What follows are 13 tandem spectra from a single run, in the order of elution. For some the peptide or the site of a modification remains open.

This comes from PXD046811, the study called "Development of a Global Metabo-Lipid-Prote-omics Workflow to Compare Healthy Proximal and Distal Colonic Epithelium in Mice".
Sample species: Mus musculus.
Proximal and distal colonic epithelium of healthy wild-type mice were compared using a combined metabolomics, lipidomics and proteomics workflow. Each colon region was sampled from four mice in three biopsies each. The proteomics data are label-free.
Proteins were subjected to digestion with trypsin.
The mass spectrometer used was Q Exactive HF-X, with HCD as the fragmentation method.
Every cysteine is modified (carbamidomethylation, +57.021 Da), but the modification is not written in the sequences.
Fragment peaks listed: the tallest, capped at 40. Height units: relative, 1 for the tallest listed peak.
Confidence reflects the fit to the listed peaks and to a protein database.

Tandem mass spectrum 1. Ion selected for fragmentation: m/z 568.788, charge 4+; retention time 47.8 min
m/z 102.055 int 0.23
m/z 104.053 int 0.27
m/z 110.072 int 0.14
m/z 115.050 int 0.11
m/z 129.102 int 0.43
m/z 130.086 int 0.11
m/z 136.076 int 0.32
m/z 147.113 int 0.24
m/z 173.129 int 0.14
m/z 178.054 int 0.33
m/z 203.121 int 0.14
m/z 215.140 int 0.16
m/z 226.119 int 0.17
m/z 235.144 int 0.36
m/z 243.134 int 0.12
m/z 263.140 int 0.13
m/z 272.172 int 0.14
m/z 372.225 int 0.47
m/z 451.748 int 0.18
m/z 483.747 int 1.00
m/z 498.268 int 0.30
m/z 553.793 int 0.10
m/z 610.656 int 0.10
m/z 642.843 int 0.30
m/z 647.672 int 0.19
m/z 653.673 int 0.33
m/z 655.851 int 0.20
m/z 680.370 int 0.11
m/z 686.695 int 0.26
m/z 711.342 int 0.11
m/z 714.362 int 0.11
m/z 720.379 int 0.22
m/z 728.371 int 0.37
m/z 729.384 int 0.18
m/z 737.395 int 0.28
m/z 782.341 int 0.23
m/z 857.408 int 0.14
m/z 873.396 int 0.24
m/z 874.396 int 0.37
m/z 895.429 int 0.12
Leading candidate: DKKSPLIESTANMENNQPQK
Posterior probability: 0.90
Next best: none found
Cleavages seen: 5 of 19
Peak labels: y1 147.113, y6 728.371, y7 857.408, b3 372.225, b12^2 642.843, y1-H2O 129.102, y1-NH3 130.086, y6-NH3 711.342, b2-H2O 226.119, immonium E 102.055, immonium M 104.053

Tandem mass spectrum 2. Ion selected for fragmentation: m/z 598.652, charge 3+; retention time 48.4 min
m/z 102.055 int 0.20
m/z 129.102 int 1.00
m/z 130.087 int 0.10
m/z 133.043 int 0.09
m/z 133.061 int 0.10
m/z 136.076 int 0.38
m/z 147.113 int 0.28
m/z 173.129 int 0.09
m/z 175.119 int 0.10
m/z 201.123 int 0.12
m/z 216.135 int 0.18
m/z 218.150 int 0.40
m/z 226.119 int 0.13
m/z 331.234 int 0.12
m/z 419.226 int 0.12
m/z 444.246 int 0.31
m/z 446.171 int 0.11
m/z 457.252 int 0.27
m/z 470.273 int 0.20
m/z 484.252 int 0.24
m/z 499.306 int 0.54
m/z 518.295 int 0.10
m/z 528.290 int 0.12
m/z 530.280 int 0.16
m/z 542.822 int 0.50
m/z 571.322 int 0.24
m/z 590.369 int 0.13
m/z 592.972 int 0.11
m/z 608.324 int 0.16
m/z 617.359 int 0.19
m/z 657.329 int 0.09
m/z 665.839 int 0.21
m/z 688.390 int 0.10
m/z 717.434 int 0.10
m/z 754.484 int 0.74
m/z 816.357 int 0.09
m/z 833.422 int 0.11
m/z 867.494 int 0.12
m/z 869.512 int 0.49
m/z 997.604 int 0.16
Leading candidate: KDVDAAYTNKVELEAK
Posterior probability: 0.90
Next best: none found
Cleavages seen: 4 of 15
Peak labels: y1 147.113, y2 218.150, y6 688.390, y15^2 833.422, y1-H2O 129.102, y1-NH3 130.087, y2-NH3 201.123, y8-NH3^2 457.252, b2-H2O 226.119, a2 216.135, prec-NH3^3 592.972, immonium E 102.055, immonium Y 136.076
Probable co-eluting peptide: LSKDPNIVIAK, 2+, precursor 599.36. Ions: y3 331.234, b4 444.246, y7 754.484, b8 867.494, y8 869.512, y9 997.604

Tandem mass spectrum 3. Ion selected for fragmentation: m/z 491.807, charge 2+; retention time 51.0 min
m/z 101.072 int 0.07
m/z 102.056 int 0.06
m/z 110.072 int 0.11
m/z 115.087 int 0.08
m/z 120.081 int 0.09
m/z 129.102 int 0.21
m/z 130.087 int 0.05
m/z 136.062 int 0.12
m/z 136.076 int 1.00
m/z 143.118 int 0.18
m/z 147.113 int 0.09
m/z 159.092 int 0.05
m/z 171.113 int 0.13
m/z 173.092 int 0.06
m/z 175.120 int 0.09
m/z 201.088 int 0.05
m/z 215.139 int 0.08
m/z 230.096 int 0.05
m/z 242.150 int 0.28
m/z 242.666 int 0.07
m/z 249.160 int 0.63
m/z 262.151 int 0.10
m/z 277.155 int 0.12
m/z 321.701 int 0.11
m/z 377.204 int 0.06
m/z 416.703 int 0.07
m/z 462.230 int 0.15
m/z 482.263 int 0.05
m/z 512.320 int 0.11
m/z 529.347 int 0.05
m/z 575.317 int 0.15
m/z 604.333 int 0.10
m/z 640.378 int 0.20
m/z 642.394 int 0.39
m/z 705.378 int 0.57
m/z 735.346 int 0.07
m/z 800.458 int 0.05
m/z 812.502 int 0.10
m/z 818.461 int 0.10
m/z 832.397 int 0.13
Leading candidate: GIAVPEKLR
Posterior probability: 0.95
Next best: none found
Cleavages seen: 4 of 8
Peak labels: y1 175.120, y5 642.394, y5^2 321.701, y7 812.502, b2 171.113, b3 242.150, a2 143.118, immonium E 102.056

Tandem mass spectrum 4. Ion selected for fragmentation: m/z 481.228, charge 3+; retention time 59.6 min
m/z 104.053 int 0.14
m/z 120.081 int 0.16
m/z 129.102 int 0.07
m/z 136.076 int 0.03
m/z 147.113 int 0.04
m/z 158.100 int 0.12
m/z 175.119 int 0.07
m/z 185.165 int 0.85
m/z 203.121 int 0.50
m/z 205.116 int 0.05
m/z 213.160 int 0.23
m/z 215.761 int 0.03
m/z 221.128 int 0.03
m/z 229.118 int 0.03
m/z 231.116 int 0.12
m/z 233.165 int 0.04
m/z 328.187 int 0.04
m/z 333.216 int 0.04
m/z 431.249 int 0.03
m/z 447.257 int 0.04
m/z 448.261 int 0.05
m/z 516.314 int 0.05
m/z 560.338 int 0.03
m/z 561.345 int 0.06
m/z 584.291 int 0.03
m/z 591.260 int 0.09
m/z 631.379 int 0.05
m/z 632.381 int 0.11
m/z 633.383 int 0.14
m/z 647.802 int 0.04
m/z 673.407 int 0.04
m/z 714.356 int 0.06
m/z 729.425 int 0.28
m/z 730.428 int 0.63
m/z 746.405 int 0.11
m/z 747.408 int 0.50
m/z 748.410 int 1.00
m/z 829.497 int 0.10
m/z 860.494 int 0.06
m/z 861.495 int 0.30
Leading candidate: FIQSEM[Oxidation]SEAVER
Posterior probability: 0.60
Next best: FLNNFDRDMNR - 0.10
Different peptides fit this precursor.
Peak labels, assuming the first: y1 175.119, y10^2 591.260, y11^2 647.802, a2 233.165, immonium M 104.053, immonium F 120.081
Probable co-eluting peptide: VLDALNSVK, 2+, precursor 479.78. Ions: y1 147.113, b2 213.160, b3 328.187, y4 447.257, y5 560.338, y6 631.379, y7 746.405

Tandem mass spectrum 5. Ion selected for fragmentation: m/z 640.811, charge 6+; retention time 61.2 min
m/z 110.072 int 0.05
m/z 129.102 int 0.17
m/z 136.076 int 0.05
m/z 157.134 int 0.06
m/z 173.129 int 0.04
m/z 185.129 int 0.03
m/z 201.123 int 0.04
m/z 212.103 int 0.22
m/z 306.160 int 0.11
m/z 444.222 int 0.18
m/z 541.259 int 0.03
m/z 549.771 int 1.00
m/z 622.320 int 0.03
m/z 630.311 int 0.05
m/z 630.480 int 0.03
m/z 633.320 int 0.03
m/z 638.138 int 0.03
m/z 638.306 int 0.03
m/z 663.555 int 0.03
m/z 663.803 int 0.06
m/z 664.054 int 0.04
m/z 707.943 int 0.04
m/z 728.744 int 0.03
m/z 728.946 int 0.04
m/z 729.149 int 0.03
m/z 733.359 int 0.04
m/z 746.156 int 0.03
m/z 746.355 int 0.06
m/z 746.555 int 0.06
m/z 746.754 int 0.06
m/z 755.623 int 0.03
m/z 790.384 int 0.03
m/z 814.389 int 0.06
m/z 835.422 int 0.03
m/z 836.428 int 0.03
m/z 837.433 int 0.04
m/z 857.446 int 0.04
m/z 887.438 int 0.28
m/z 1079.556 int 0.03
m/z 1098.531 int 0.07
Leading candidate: LSKDELVKFEPGQSHAGVVQYSHNQM[Oxidation]QEHVDMR
Posterior probability: 0.55
Next best: none found
Peak labels: y2 306.160, b2 201.123, a2 173.129, immonium H 110.072, immonium Y 136.076

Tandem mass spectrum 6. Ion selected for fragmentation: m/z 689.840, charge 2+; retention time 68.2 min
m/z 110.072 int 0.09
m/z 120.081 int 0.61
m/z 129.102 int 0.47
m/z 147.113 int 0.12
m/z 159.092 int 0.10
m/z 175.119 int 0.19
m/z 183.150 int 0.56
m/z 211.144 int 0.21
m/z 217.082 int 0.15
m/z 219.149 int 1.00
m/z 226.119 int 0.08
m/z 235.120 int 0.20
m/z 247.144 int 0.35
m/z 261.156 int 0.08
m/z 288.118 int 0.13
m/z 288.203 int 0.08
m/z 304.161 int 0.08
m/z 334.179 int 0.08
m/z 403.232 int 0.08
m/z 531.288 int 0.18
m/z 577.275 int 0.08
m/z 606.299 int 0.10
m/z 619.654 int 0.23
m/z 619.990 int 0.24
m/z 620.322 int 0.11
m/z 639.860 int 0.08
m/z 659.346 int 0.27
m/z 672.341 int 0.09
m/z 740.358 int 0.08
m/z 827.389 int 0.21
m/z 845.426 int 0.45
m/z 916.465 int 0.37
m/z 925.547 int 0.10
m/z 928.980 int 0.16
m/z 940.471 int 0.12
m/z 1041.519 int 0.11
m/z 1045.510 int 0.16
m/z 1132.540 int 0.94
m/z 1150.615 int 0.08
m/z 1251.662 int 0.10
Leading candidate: FVSEAWQQVER
Posterior probability: 0.99
Next best: none found
Cleavages seen: 9 of 10
Peak labels: y1 175.119, y2 304.161, y3 403.232, y4 531.288, y5 659.346, y6 845.426, y7 916.465, y8 1045.510, y9 1132.540, b2 247.144, b3 334.179, a2 219.149, int SE 217.082, int SEA 288.118, immonium F 120.081, immonium W 159.092

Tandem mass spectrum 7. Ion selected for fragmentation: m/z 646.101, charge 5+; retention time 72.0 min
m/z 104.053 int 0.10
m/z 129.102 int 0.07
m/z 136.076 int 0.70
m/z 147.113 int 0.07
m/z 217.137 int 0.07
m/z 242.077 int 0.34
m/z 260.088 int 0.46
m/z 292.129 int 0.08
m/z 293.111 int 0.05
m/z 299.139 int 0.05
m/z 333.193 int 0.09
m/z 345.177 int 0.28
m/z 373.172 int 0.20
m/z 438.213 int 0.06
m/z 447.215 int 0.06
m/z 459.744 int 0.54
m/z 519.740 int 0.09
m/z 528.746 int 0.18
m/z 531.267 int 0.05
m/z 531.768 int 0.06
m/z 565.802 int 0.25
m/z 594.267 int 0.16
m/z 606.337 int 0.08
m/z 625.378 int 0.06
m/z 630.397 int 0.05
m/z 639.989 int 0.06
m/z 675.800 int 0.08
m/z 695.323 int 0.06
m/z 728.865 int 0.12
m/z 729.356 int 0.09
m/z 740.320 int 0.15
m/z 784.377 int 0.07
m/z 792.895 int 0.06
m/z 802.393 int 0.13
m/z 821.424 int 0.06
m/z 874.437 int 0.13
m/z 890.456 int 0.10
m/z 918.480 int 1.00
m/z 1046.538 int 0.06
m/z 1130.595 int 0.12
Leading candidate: GHRDTGAPTYMYEYQYYPSFSSPQRPK
Posterior probability: 0.90
Next best: none found
Cleavages seen: 11 of 26
Peak labels: y1 147.113, y5 625.378, y10 1130.595, y10^2 565.802, y12^2 728.865, y13^2 792.895, b7 695.323, b9^2 447.215, b10^2 528.746, b11^2 594.267, b12^2 675.800, b13^2 740.320, y1-H2O 129.102, y13-NH3^2 784.377, b9-H2O^2 438.213, b10-H2O^2 519.740, immonium M 104.053, immonium Y 136.076
Probable co-eluting peptide: DSGLPSQGLNFR, 2+, precursor 645.82. Ions: b3 260.088, b4 373.172, y5 606.337, y7 821.424, y8 918.480

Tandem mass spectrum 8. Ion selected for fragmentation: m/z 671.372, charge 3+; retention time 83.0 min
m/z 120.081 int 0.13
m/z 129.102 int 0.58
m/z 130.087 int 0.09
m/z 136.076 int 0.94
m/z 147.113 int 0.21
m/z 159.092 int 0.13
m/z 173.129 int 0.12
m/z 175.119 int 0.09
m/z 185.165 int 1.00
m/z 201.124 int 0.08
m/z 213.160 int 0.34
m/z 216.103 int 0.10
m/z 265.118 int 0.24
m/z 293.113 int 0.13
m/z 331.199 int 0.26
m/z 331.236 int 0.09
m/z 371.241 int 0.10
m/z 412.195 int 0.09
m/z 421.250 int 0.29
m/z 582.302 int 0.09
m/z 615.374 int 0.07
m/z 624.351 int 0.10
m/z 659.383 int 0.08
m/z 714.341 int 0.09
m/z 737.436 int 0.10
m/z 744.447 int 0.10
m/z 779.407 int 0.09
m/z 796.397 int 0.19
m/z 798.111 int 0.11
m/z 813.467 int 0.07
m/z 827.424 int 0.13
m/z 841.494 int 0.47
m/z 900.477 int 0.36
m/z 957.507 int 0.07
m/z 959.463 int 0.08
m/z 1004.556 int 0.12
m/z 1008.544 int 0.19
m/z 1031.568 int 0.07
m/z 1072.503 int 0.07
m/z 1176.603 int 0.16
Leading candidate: VIGGKPANVGDYPWQVAIK
Posterior probability: 0.99
Next best: none found
Cleavages seen: 9 of 18
Peak labels: y1 147.113, y3 331.236, y6 744.447, y7 841.494, y7^2 421.250, y8 1004.556, y10 1176.603, y14^2 779.407, y17^2 900.477, b2 213.160, b8 737.436, b11 1008.544, y1-H2O 129.102, y1-NH3 130.087, a2 185.165, int PWQVA 582.302, immonium Y 136.076, immonium W 159.092

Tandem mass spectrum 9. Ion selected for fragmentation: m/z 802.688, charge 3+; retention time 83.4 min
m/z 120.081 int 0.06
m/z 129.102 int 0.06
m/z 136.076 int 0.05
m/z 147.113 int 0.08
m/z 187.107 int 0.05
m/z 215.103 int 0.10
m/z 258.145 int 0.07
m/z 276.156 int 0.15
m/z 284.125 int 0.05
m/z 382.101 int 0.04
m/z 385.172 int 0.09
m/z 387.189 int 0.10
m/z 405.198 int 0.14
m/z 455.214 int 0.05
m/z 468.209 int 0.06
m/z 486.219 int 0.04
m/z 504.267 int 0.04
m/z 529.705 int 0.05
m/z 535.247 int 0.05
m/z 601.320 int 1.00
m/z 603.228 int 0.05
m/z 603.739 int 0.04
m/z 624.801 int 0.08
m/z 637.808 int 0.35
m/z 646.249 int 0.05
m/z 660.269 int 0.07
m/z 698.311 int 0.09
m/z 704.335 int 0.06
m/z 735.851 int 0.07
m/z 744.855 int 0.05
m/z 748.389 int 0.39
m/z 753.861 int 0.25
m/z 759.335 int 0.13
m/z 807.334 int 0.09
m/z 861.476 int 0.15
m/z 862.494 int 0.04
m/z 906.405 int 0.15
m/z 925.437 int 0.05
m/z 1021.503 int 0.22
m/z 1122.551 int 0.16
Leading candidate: CHEHYTTEFLYNLYSSEGR
Posterior probability: 0.90
Next best: none found
Cleavages seen: 4 of 18
Peak labels: y5 535.247, y6 698.311, y8 925.437, b8^2 529.705, immonium F 120.081, immonium Y 136.076

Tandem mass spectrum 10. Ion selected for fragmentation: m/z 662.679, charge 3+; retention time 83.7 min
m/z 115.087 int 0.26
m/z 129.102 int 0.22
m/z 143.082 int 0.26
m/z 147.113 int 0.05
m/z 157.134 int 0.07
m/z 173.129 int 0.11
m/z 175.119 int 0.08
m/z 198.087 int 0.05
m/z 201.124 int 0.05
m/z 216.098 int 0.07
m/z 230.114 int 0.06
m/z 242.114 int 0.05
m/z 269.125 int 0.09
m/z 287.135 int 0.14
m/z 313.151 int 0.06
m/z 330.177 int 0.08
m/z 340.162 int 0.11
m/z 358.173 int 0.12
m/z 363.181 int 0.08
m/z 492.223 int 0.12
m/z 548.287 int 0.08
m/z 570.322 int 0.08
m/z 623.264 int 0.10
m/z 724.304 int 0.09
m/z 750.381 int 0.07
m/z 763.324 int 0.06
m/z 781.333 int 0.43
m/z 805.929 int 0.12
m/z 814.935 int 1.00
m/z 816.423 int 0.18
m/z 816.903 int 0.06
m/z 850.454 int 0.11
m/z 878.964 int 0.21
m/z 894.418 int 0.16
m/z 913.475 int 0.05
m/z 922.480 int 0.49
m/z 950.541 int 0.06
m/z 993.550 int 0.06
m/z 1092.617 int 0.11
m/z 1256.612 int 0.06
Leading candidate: AASGAPLRPATVLGTMEMGR
Posterior probability: 0.99
Next best: none found
Cleavages seen: 11 of 19
Peak labels: y1 175.119, y3 363.181, y4 492.223, y5 623.264, y7 781.333, y8 894.418, y15^2 814.935, y16^2 850.454, y17^2 878.964, y18^2 922.480, b2 143.082, b3 230.114, b4 287.135, b5 358.173, b11 993.550, b12 1092.617, y7-H2O 763.324, y15-H2O^2 805.929, y18-H2O^2 913.475, b4-H2O 269.125, b5-H2O 340.162, a2 115.087, a5 330.177, int TV-CO 173.129, int ASG-H2O 198.087, int TV 201.124, int ASG 216.098, int SGAP 313.151

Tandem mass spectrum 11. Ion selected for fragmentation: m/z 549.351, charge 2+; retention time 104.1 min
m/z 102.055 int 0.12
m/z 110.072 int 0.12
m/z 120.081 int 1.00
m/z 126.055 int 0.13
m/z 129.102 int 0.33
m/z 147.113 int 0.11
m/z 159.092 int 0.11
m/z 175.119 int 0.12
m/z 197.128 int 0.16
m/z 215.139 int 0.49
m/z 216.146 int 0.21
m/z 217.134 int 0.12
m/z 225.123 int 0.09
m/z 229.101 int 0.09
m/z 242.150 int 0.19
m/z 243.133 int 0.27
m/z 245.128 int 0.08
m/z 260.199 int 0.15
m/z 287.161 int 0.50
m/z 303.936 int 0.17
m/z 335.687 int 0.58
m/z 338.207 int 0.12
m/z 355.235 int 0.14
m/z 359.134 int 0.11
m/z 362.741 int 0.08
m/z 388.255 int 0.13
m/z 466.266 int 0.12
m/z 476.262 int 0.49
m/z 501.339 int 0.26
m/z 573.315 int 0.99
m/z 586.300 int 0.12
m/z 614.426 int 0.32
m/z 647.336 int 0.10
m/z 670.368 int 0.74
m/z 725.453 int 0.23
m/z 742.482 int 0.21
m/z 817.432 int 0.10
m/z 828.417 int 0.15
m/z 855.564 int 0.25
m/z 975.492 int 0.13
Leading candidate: ELLQLLQLK
Posterior probability: 0.99
Next best: none found
Cleavages seen: 7 of 8
Peak labels: y1 147.113, y2 260.199, y3 388.255, y4 501.339, y5 614.426, y6 742.482, y7 855.564, b2 243.133, y1-H2O 129.102, y6-NH3 725.453, b2-H2O 225.123, b3-H2O 338.207, b4-H2O 466.266, a1 102.055, a2 215.139, int LLQ 355.235
Probable co-eluting peptide: VKWGDIEFPPPFGR, 3+, precursor 548.96. Ions: y1 175.119, y4 476.262, y5 573.315, b5 586.300, y6 670.368, y7 817.432, b8 975.492

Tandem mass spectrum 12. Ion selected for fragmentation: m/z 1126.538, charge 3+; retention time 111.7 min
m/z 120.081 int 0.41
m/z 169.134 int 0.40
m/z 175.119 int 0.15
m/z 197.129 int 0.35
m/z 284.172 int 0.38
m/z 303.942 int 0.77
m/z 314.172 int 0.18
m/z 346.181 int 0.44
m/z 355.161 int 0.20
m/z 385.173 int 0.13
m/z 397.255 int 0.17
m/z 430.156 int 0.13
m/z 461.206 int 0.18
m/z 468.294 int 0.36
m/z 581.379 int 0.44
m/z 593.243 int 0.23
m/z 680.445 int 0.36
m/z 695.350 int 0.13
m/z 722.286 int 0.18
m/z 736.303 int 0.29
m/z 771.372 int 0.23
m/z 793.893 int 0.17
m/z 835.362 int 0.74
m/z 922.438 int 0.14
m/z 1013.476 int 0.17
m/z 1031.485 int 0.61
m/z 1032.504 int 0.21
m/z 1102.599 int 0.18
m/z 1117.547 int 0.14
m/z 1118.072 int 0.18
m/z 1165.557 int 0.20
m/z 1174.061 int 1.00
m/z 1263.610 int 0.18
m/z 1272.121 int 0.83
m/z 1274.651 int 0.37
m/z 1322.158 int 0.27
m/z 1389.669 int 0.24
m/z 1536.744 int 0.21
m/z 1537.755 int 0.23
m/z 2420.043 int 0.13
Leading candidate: IEAM[Oxidation]QM[Oxidation]VPVPSSTFGSFFDGDCYVVLAIHK
Posterior probability: 0.90
Next best: none found
Cleavages seen: 14 of 29
Peak labels: y2 284.172, y3 397.255, y4 468.294, y5 581.379, y6 680.445, y9 1102.599, y11 1274.651, y12 1389.669, y12^2 695.350, y13 1536.744, y21^2 1174.061, y23^2 1272.121, b3 314.172, b4 461.206, b6 736.303, b7 835.362, b9 1031.485, y21-NH3^2 1165.557, y23-NH3^2 1263.610, b7-CH4SO 771.372, b9-H2O 1013.476, int VP-CO 169.134, int VP 197.129, immonium F 120.081, y13 isotope 1537.755

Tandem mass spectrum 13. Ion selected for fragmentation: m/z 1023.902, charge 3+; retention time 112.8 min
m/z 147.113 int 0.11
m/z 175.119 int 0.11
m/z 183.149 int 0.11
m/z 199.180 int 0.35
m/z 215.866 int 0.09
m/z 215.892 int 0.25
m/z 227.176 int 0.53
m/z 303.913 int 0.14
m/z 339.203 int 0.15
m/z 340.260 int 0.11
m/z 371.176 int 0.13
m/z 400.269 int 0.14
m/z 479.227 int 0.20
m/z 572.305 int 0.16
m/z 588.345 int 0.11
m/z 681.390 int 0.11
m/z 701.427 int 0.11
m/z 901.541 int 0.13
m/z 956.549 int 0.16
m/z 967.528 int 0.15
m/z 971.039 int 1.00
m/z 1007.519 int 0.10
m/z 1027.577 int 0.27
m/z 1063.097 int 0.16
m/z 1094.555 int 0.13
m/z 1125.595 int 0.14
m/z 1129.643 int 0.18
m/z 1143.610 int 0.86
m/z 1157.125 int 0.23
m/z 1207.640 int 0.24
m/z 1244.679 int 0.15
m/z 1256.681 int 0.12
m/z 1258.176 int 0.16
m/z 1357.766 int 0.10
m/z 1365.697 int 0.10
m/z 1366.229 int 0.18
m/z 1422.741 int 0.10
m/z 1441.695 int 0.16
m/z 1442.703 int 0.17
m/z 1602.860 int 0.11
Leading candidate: ILLSQTTGMAIPLQASSLDDISLLSTPKR
Posterior probability: 0.99
Next best: none found
Cleavages seen: 16 of 28
Peak labels: y1 175.119, y3 400.269, y5 588.345, y6 701.427, y8 901.541, y11 1244.679, y12 1357.766, y15 1602.860, y18^2 971.039, y19^2 1027.577, y20^2 1063.097, y22^2 1157.125, y23^2 1207.640, y24^2 1258.176, y26^2 1365.697, b2 227.176, b3 340.260, b11 1129.643, a2 199.180, int PLQ 339.203